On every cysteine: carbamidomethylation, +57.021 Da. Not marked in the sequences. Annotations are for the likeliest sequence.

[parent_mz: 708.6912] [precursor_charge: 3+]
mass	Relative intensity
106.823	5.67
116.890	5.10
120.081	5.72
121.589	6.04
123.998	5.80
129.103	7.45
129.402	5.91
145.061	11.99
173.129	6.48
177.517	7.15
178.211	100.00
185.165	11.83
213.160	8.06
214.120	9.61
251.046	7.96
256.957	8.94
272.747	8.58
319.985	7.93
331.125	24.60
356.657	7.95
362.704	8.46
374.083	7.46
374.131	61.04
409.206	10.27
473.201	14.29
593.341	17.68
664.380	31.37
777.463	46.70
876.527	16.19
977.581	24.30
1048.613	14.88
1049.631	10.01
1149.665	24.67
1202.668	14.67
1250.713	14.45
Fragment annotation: 593.34: y5 | 664.38: y6 +A | 777.46: y7 +L | 876.53: y8 +V | 977.58: y9 +T | 1048.61: y10 +A | 1149.67: y11 +T | 1250.71: y12 +T | 185.17: int(VL-CO) | 213.16: int(VL) | 331.13: int(GDGT) | 1049.63: y10 iso1
Peptide call: [+42.0106]-TN[+0.9840]DVAGDGTTTATVLAYAIAR
How sure: 85%
Alternative assignments: none of these (prob. 15%)
Mods: acetylation on the N-terminus and deamidation on N2 | Formula: C90H146N24O35 | Order taken from the database: T1-T9, Y17-R21

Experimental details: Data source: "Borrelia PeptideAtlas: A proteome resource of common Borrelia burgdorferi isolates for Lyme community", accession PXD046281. Source organism: Borreliella burgdorferi.